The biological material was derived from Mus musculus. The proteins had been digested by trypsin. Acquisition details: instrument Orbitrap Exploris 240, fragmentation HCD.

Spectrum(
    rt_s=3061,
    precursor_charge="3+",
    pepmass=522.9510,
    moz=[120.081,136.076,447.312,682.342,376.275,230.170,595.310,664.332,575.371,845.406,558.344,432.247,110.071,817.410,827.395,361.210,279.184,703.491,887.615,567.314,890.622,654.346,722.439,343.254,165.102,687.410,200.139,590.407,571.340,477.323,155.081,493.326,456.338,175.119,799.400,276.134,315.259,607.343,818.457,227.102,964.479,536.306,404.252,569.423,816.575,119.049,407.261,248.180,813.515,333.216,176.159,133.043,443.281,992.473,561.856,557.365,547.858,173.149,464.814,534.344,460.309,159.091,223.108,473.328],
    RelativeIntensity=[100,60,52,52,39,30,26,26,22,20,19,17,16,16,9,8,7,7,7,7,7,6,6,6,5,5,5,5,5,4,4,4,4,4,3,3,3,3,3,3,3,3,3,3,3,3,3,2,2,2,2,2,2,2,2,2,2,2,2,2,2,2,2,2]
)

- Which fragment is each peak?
  y(1) +K(+229.16) 376.275, y(2) +A 447.312, y(3) +Q 575.371, y(4) +F 722.439, b(1) +(+229.16)-M 361.210, b(2) +A 432.247, b(3) +Y 595.310, b(4) +S 682.342, b(5) +Y 845.406, b(6) +F 992.473, y(3)-NH3 558.344, b(4)-H2O 664.332, b(5)-H2O 827.395, a(1) 333.216, a(2) 404.252, a(3) 567.314, a(4) 654.346, a(5) 817.410, a(6) 964.479, internal FQ 276.134, immonium F 120.081, immonium Y 136.076, tag ion 230.170

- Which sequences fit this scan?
  (+229.16)-MAYSYFQAK(+229.16)
Est. probability: 0.99
Next best: none close